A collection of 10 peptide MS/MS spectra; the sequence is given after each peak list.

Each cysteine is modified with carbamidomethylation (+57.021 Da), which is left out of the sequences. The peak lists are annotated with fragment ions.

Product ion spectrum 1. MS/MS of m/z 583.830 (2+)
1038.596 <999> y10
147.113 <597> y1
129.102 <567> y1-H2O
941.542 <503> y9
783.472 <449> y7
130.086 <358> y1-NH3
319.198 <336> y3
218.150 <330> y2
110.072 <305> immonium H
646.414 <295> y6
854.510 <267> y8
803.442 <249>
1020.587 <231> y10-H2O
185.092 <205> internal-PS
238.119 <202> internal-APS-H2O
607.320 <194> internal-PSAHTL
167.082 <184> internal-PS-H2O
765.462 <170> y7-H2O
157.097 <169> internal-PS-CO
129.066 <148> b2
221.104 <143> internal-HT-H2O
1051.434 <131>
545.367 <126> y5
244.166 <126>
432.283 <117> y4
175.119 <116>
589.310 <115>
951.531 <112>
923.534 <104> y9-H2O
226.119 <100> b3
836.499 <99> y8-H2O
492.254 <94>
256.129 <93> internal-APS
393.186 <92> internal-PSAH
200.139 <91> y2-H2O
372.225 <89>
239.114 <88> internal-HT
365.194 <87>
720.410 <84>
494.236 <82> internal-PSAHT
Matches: {"GAPSAHTLITAK": "99%"}
Modified residues: none; Chemical formula: C51H87N15O16; Theoretical neutral mass: 1165.6455 Da; Matched intensity: 86%

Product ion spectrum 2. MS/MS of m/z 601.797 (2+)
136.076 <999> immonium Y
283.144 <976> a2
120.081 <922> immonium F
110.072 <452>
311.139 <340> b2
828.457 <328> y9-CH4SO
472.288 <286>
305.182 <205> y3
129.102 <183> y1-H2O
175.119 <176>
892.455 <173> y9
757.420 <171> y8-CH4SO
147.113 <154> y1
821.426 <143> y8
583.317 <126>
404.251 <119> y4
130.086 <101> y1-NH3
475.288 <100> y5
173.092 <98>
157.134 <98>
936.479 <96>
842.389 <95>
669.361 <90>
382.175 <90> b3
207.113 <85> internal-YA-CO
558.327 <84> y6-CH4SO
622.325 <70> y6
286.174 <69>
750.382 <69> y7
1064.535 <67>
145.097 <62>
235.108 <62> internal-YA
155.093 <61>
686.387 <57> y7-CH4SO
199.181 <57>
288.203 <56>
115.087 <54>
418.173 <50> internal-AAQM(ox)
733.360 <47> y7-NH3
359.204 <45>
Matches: {"FYAAQM(ox)AVGTK": "99%"}
Modified residues: oxidation on M6; Chemical formula: C54H83N13O16S; Theoretical neutral mass: 1201.5801 Da; Matched intensity: 74%

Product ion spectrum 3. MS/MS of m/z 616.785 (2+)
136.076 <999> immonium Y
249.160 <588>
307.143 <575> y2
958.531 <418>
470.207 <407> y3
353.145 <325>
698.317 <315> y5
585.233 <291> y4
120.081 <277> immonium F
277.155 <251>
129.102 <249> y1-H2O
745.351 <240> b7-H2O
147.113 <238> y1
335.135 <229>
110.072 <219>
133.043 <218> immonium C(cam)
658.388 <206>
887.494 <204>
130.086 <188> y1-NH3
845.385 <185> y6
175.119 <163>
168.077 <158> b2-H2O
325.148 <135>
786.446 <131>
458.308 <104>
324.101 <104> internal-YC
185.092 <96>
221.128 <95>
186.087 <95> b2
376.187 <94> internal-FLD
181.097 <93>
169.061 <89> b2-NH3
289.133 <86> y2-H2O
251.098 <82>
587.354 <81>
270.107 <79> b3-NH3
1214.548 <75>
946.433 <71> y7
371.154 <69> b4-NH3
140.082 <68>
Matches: {"QGTTFLDYCK": "99%"}
Modified residues: only the fixed ones; Chemical formula: C54H81N13O18S; Theoretical neutral mass: 1231.5543 Da; Matched intensity: 59%

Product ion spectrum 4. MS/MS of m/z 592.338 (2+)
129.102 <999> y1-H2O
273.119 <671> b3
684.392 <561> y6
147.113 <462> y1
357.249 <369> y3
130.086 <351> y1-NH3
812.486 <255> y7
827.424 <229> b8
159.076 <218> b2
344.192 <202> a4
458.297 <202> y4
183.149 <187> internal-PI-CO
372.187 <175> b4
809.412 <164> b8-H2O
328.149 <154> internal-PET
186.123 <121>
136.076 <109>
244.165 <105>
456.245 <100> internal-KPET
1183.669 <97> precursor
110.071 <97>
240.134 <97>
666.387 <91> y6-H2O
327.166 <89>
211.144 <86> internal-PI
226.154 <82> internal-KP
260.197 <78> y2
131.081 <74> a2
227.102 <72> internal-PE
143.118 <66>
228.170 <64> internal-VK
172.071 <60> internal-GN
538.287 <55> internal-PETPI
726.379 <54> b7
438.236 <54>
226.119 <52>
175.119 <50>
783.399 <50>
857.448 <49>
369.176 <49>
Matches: {"TGNVKPETPIK": "99%"}
Modified residues: none; Chemical formula: C52H90N14O17; Theoretical neutral mass: 1182.6608 Da; Matched intensity: 86%

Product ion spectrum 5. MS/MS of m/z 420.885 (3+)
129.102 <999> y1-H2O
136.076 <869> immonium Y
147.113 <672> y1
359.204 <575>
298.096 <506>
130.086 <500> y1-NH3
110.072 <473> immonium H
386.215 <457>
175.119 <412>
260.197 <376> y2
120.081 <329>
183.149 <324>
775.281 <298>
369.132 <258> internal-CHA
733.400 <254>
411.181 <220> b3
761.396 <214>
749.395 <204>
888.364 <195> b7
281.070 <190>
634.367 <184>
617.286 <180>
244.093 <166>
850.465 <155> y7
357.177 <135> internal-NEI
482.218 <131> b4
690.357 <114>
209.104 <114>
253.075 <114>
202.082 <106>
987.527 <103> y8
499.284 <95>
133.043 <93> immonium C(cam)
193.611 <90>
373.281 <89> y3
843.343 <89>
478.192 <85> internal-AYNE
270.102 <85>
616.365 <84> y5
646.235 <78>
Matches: {"ICHAYNEIIK": "99%"}
Modified residues: only the fixed ones; Chemical formula: C56H89N15O16S; Theoretical neutral mass: 1259.6332 Da; Matched intensity: 51%

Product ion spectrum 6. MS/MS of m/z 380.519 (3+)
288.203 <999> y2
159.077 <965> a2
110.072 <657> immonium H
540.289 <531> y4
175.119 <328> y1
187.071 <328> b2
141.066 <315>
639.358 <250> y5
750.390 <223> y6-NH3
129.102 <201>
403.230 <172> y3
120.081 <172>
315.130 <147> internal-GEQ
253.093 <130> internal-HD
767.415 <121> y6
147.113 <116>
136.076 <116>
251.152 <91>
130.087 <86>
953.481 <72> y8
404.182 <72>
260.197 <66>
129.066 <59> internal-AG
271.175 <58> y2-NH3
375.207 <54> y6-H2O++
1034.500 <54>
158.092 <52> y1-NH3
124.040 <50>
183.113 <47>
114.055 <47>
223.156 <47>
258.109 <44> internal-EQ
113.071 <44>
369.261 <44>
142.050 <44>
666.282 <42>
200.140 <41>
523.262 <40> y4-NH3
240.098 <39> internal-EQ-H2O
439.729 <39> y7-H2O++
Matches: {"DAGEQVHDIR": "99%"}
Modified residues: none; Chemical formula: C46H74N16O18; Theoretical neutral mass: 1138.5367 Da; Matched intensity: 76%

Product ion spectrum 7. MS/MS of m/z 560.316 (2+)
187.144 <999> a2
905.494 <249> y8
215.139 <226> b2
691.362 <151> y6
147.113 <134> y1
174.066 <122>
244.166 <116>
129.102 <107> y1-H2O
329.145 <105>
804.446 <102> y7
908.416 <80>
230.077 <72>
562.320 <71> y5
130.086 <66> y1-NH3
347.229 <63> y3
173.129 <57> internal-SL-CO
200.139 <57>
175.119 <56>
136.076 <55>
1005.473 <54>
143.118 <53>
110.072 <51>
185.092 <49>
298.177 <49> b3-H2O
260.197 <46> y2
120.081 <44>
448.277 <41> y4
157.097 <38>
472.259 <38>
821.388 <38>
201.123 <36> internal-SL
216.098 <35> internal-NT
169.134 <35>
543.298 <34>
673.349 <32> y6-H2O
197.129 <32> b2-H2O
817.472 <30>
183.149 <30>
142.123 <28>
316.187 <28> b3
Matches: {"TLTLENTSLK": "99%"}
Modified residues: none; Chemical formula: C48H86N12O18; Theoretical neutral mass: 1118.6183 Da; Matched intensity: 68%

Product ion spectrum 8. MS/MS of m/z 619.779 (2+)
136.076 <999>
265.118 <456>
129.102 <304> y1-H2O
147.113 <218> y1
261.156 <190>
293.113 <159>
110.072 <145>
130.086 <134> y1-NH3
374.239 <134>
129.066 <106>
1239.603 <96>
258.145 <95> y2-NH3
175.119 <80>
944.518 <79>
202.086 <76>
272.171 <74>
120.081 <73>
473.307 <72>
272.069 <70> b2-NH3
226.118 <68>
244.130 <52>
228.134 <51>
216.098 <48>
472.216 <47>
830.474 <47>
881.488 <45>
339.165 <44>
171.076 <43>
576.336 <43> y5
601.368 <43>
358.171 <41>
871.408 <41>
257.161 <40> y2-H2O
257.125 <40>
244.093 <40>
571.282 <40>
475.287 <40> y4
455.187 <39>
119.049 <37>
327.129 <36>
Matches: {"QCDQMTSLQK": "90%"}
Modified residues: only the fixed ones; Chemical formula: C48H83N15O19S2; Theoretical neutral mass: 1237.5431 Da; Matched intensity: 21%

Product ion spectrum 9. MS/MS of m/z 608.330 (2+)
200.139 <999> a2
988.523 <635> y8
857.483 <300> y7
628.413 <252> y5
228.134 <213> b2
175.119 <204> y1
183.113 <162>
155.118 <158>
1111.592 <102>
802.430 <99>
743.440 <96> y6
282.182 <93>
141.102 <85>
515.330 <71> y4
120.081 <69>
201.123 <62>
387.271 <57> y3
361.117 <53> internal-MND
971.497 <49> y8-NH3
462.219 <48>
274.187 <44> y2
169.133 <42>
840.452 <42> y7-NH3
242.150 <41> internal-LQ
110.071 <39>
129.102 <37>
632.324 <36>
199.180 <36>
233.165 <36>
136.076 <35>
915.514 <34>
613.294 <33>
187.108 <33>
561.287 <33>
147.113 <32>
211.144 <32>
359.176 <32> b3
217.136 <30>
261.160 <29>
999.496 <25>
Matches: {"NIMNDLQLVR": "99%"}
Modified residues: none; Chemical formula: C51H90N16O16S; Theoretical neutral mass: 1214.6441 Da; Matched intensity: 69%

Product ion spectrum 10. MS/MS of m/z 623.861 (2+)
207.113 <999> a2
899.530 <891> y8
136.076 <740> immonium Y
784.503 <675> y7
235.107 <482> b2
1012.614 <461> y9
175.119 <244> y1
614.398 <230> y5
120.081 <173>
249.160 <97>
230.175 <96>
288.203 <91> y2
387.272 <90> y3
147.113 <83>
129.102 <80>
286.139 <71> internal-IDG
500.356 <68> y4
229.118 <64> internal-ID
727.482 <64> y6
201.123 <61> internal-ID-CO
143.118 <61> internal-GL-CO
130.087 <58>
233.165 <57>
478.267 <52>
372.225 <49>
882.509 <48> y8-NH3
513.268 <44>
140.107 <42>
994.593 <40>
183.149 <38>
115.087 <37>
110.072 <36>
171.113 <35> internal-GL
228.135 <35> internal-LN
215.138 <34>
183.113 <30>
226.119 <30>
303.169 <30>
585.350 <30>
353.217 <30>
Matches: {"AYIDGLNLVLR": "99%"}
Modified residues: none; Chemical formula: C57H95N15O16; Theoretical neutral mass: 1245.7081 Da; Matched intensity: 82%

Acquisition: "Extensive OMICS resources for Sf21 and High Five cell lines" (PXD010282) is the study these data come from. The study's record names Spodoptera frugiperda and Trichoplusia ni. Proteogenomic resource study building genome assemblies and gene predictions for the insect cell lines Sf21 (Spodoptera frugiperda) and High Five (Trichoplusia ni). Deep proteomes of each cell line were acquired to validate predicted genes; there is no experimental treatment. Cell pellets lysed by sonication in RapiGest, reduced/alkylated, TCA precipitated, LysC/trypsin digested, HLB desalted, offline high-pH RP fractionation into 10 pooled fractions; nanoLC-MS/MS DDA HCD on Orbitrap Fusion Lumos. Peptides were generated by digestion with trypsin. These are deconvoluted peaks, so an ion of higher charge, the precursor included, can appear at its 1+ m/z.